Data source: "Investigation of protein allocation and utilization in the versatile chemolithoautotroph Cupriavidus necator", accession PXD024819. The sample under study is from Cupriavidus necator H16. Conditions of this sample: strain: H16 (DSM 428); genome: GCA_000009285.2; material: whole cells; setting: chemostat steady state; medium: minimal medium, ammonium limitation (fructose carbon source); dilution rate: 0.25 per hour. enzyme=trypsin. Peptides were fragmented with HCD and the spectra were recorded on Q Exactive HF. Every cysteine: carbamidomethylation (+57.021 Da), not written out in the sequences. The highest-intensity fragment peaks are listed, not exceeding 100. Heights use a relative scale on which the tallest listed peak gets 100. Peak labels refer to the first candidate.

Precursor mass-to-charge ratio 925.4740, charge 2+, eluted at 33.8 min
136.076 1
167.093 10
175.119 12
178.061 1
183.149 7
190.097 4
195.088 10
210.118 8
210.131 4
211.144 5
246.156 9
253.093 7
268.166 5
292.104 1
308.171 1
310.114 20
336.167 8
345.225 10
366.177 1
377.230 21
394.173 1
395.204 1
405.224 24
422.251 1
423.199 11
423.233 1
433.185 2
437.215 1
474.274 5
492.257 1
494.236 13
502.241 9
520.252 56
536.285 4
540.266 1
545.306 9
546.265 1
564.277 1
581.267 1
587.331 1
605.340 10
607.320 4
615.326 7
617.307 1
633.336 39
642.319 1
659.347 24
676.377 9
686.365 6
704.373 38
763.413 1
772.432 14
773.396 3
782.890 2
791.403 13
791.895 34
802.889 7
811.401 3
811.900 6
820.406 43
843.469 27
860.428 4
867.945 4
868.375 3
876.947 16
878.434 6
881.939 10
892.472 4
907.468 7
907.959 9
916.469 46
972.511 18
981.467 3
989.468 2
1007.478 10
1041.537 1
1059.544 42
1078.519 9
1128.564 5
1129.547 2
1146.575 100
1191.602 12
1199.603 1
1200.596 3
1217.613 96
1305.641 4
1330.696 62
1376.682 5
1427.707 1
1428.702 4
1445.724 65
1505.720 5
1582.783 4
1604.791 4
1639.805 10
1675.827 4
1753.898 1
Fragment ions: {"int. GH-CO": 167.09, "y1": 175.12, "a2": 183.15, "int. GH": 195.09, "b2": 211.14, "y2": 246.16, "int. HD": 253.09, "b3": 268.17, "int. LGH": 308.17, "int. GHD": 310.11, "y3": 345.23, "int. HDL": 366.18, "a4": 377.23, "b4": 405.22, "int. LGHD": 423.20, "int. HDLA": 437.22, "a5": 492.26, "b5-H2O": 502.24, "b5": 520.25, "y5": 545.31, "a6": 605.34, "b6-H2O": 615.33, "b6": 633.34, "y6-NH3": 642.32, "y6": 659.35, "a7": 676.38, "b7-H2O": 686.37, "b7": 704.37, "a8": 763.41, "y7": 772.43, "b8-H2O": 773.40, "y15-H2O²⁺": 782.89, "b8": 791.40, "y15²⁺": 791.90, "y16-H2O²⁺": 811.40, "y16-NH3²⁺": 811.90, "y16²⁺": 820.41, "y8": 843.47, "b9-H2O": 860.43, "y17-H2O²⁺": 867.95, "y17²⁺": 876.95, "b9": 878.43, "parent-H2O²⁺": 916.47, "y9": 972.51, "b10-H2O": 989.47, "b10": 1007.48, "y10-H2O": 1041.54, "y10": 1059.54, "b11": 1078.52, "y11-H2O": 1128.56, "y11-NH3": 1129.55, "y11": 1146.58, "b12": 1191.60, "y12-H2O": 1199.60, "y12-NH3": 1200.60, "y12": 1217.61, "b13": 1305.64, "y13": 1330.70, "b14": 1376.68, "y14-H2O": 1427.71, "y14-NH3": 1428.70, "y14": 1445.72, "b15": 1505.72, "y15": 1582.78, "b16": 1604.79, "y16": 1639.81, "b17": 1675.83}
Best match: PLGHDLASSEAINAEVAR (confidence 99%)
Chemical formula: C78H128N24O28 | Bonds covered: 17 of 17 | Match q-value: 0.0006 | From protein: Glucose-6-phosphate 1-dehydrogenase (zwf2, Q0K136) | Residues whose order the peaks leave open: none